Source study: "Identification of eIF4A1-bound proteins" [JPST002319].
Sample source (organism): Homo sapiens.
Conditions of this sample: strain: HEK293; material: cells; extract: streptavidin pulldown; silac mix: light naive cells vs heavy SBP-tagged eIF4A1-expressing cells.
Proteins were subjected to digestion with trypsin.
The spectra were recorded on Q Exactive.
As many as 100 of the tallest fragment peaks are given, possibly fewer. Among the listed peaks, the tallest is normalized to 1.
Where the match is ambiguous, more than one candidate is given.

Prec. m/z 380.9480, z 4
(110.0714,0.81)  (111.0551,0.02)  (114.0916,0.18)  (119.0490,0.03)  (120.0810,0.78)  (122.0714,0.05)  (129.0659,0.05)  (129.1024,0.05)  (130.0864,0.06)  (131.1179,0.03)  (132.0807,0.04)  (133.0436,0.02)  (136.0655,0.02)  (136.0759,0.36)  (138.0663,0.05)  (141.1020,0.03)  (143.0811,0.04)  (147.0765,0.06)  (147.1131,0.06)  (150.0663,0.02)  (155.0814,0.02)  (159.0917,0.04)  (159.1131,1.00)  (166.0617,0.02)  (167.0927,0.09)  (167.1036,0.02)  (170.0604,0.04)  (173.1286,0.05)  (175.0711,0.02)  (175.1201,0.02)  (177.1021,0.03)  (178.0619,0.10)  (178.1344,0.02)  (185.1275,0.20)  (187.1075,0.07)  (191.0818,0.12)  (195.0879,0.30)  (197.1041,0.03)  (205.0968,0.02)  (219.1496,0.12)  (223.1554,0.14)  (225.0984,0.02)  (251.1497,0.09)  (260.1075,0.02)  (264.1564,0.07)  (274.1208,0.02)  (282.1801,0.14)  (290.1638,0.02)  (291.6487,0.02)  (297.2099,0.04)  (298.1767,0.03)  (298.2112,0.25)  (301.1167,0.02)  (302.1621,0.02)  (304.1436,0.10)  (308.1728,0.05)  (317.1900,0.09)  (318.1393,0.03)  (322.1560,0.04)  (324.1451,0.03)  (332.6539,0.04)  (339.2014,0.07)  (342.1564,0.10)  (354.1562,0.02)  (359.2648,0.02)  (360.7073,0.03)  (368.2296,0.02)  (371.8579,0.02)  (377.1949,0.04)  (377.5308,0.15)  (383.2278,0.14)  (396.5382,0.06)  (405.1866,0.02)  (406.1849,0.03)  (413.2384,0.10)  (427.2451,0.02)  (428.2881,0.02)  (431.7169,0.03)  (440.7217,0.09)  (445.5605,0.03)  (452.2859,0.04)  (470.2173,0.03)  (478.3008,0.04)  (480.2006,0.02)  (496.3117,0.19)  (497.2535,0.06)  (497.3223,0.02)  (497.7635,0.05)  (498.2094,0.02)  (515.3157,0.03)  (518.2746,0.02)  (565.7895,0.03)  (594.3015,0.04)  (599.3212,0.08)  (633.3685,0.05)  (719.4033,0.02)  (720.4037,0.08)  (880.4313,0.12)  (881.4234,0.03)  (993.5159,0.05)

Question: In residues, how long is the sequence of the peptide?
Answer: 13 residues long.

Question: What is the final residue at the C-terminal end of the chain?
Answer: Arginine, i.e. R.

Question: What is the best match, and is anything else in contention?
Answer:
  SVFGHIC(+57.02)SHLTPR(+10.01) [99%]

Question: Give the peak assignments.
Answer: y1 (185.1275), y2 (282.1801), y3 (383.2278), y4 (496.3117), y5 (633.3685), y5++ (317.1900), y6 (720.4037), y6++ (360.7073), y7 (880.4313), y7++ (440.7217), y8 (993.5159), y9++ (565.7895), y9+++ (377.5308), y10++ (594.3015), y10+++ (396.5382), y11+++ (445.5605), b2 (187.1075), y4-H2O (478.3008), y7-H2O++ (431.7169), a2 (159.1131), internal GH-CO (167.0927), internal FG-CO (177.1021), internal GH (195.0879), internal SH-CO (197.1041), internal FG (205.0968), internal HI-CO (223.1554), internal SH (225.0984), internal HI (251.1497), internal IC(+57.02) (274.1208), internal GHI (308.1728), internal FGH (342.1564), internal HIC(+57.02)S (498.2094), H immonium (110.0714), F immonium (120.0810), C(cam) immonium (133.0436)

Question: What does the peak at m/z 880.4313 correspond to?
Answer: m/z 880.4313 = y7; the last 7 residues (CSHLTPR), charge 1+.

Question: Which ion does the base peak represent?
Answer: That peak, m/z 159.1131, is a2: the first 2 residues (SV), charge 1+, minus CO.

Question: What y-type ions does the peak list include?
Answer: y1, y2, y3, y4, y5, y6, y7, y8, y9, y10 and y11.

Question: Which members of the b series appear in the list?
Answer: b2.